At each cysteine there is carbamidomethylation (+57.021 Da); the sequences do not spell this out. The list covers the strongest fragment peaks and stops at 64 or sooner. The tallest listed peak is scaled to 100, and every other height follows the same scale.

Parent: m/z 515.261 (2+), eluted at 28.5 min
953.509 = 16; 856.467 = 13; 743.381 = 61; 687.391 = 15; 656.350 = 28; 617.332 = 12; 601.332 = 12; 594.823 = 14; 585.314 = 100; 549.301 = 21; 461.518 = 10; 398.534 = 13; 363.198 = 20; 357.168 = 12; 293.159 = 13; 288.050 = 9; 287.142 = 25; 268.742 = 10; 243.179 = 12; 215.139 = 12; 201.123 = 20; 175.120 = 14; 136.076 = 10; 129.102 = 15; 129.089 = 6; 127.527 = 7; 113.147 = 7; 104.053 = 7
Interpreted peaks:
- y1, 175.120
- y5, 585.314
- y5 2+, 293.159
- y6, 656.350
- y7, 743.381
- y8, 856.467
- b2, 287.142
- internal-LS, 201.123
- Imm-M, 104.053
Likeliest peptide: (ac)-MLSAPQQGR
Conf.: almost certain, 99%
Close rivals: none
Explained intensity: 55% | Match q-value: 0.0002 | Protein match: DUF2029 domain-containing protein (FEAC_18350, A0A0D8FT68) | Position in protein: 1-9 | Species: Ferrimicrobium acidiphilum | Observed mass: 1028.507 Da | Order not fixed by the main ion series: P5-G8

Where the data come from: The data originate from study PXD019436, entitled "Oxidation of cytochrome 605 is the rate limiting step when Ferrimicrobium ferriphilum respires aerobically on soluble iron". organism=Ferrimicrobium acidiphilum DSM 19497. Experimental condition: strain: DSM 19497; material: cells. The proteins underwent trypsin digestion. The measurements used Orbitrap Fusion as the mass spectrometer and HCD for fragmentation.